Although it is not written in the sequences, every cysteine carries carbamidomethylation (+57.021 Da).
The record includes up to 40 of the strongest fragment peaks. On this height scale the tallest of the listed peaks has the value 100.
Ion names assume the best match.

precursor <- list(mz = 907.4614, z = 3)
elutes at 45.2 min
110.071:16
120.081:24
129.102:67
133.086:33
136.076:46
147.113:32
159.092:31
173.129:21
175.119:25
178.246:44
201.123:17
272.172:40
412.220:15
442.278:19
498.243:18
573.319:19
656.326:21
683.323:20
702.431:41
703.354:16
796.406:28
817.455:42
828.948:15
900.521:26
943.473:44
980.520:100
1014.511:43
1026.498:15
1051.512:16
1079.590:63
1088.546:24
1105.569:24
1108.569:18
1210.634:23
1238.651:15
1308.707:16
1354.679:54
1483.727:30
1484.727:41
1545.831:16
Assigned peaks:
imm H 110.07
imm F 120.08
imm Y 136.08
a2 173.13
y1 175.12
b2 201.12
y2 272.17
y4 442.28
y6 702.43
b14-H2O^2 703.35
y7 817.46
y8 980.52
y9 1079.59
y20^2 1088.55
y10 1210.63
y12 1354.68
y13 1483.73
y13+i 1484.73
Suggested sequence: LSDKTHLTANGVEGSMVYDFLAVPR (firm, 99%)
Chemical formula: C120H190N32O38S; Calculated monoisotopic mass: 2719.3640 Da; Mass error: -0.6 ppm; Cleavages seen: 12 of 24; Order taken from the database: L1-S2, D3-T5, H6-V12, G14-S15, F20-L21, A22-V23

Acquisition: The specimen is from Prevotella intermedia ATCC 25611 = DSM 20706. The sample was digested using trypsin. Acquisition was done on Orbitrap Fusion Lumos.